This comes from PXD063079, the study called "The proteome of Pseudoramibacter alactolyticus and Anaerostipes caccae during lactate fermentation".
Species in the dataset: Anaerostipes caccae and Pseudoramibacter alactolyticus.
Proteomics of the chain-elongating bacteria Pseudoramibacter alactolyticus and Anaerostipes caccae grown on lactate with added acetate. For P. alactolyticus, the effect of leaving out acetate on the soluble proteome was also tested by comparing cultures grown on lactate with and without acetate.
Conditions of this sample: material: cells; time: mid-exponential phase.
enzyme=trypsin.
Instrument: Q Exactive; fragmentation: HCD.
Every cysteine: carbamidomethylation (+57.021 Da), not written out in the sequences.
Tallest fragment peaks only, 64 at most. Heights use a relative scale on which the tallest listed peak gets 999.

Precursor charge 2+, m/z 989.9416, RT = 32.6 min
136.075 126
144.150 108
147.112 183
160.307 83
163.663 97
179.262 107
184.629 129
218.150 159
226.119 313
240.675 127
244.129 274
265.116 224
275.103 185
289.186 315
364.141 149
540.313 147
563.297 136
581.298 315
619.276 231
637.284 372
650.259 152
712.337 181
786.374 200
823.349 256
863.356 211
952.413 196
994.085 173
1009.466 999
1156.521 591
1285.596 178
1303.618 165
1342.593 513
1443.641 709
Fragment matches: {"136.075": "imm(Y)", "147.112": "y1+", "218.150": "y2+", "244.129": "internal-DK", "265.116": "a2+", "275.103": "b2-H2O+", "289.186": "y3+", "581.298": "y5+", "619.276": "b5-H2O+", "637.284": "b5+", "712.337": "y6+", "786.374": "y14++", "823.349": "b7+", "952.413": "b8-H2O+", "1009.466": "y9+", "1156.521": "y10+", "1285.596": "y11+", "1342.593": "y12+", "1443.641": "y13+"}
Candidate: EYDKTGEFPAEMYEAAK (0.99)
Mods: none; Error: +1.0 ppm; Share of listed intensity explained: 75%; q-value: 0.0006; Source protein: Acyl-CoA dehydrogenase, C-terminal domain protein (HMP0721_1528, E6MHP3); Position in protein: 30-46; Species: Pseudoramibacter alactolyticus; Residues whose order the peaks leave open: E1-D3, P9-E11, Y13-E14